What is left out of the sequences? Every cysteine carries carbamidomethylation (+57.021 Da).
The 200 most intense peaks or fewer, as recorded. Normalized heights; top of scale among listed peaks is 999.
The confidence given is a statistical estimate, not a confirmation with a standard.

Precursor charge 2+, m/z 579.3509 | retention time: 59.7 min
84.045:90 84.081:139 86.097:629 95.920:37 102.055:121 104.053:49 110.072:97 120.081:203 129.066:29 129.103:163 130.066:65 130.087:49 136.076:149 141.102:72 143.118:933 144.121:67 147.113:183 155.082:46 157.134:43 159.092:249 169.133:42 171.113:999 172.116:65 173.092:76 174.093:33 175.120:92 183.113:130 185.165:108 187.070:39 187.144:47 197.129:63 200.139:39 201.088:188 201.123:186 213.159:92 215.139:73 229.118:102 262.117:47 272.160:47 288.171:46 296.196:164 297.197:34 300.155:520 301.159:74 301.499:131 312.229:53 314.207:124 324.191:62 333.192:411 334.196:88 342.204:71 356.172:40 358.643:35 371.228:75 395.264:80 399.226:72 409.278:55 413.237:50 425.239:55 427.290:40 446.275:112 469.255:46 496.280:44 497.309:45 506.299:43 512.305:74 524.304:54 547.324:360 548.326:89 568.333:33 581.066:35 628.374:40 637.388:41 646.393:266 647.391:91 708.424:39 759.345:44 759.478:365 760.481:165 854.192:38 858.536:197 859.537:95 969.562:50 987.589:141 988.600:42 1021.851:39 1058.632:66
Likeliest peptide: VAEVLVTLWK
Confidence: very high
Other possibilities: none
Modifications: none | Monoisotopic mass: 1156.6856 Da | Explained intensity: 81% | Bonds covered: 9 of 9 | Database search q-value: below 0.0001 | Order not fixed by the main ion series: none
Ion assignments:
m/z 84.045: E-H2O immonium
m/z 84.081: K-NH3 immonium
m/z 86.097: L/I immonium
m/z 102.055: E immonium
m/z 129.103: y1-H2O
m/z 130.087: y1-NH3
m/z 143.118: a2
m/z 144.121: a2 iso1
m/z 147.113: y1
m/z 159.092: W immonium
m/z 171.113: b2
m/z 172.116: b2 iso1
m/z 173.092: int AE-CO
m/z 183.113: int VT-H2O
m/z 185.165: int VL-CO
m/z 187.144: int TL-CO
m/z 197.129: int TL-H2O
m/z 201.088: int AE
m/z 201.123: int VT
m/z 213.159: int VL
m/z 215.139: int TL
m/z 229.118: int EV
m/z 272.160: a3
m/z 296.196: int LVT-H2O
m/z 297.197: int LVT-H2O iso1
m/z 300.155: b3
m/z 301.159: b3 iso1
m/z 312.229: int VLV
m/z 314.207: int LVT
m/z 324.191: int EVL-H2O
m/z 333.192: y2
m/z 334.196: y2 iso1
m/z 342.204: int EVL
m/z 371.228: a4
m/z 399.226: b4
m/z 413.237: int AEVL
m/z 427.290: int LVTL
m/z 446.275: y3
m/z 512.305: b5
m/z 547.324: y4
m/z 548.326: y4 iso1
m/z 628.374: y5-H2O
m/z 646.393: y5
m/z 647.391: y5 iso1
m/z 759.478: y6
m/z 760.481: y6 iso1
m/z 858.536: y7
m/z 859.537: y7 iso1
m/z 987.589: y8
m/z 988.600: y8 iso1
m/z 1058.632: y9

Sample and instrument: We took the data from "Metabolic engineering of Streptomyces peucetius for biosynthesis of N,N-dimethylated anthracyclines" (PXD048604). In terms of species, the sample is from Streptomyces peucetius subsp. caesius. The proteins were cleaved with trypsin. MS/MS on Q Exactive HF, fragmentation by HCD.